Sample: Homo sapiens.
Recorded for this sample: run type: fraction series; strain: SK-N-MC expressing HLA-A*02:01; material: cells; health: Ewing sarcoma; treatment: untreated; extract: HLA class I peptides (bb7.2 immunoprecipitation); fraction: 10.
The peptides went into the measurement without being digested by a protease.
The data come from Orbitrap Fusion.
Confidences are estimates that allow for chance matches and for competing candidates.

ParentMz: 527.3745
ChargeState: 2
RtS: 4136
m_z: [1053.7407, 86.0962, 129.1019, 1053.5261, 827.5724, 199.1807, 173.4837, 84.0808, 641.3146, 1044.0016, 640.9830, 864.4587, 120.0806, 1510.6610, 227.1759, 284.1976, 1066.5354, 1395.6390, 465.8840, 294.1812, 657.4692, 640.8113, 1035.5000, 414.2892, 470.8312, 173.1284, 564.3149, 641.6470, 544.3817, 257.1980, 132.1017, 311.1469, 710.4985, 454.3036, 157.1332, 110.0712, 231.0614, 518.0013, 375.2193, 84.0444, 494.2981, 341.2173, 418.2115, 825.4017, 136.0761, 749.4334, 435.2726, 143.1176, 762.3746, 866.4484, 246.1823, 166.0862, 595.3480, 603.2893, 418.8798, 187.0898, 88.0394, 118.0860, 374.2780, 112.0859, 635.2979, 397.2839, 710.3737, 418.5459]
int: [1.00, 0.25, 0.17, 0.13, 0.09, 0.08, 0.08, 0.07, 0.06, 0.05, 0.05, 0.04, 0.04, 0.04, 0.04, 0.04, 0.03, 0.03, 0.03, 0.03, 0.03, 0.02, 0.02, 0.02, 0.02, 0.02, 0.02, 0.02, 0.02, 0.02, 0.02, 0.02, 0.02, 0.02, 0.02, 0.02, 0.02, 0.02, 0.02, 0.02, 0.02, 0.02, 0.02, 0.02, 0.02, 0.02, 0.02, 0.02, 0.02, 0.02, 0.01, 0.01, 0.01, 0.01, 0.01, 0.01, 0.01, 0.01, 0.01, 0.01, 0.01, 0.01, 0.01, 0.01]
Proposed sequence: LLGILGIKKV - 99%
Modifications: none
Molecular formula: C51H96N12O11
Calculated monoisotopic mass: 1052.7322 Da
Mass error: +2.2 ppm
Share of listed intensity explained: 55%
Cleavages seen: 8 of 9
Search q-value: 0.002
Taxon: Homo sapiens
Measured neutral mass: 1052.734 Da
Identified fragments:
precursor 1053.7407
imm(L/I) 86.0962
y8 827.5724
a2 199.1807
imm(K-NH3) 84.0808
b2 227.1759
b3 284.1976
y6 657.4692
y8^2 414.2892
y9^2 470.8312
y5 544.3817
internal GILG 341.2173
y2 246.1823
y1 118.0860
y3 374.2780
b4 397.2839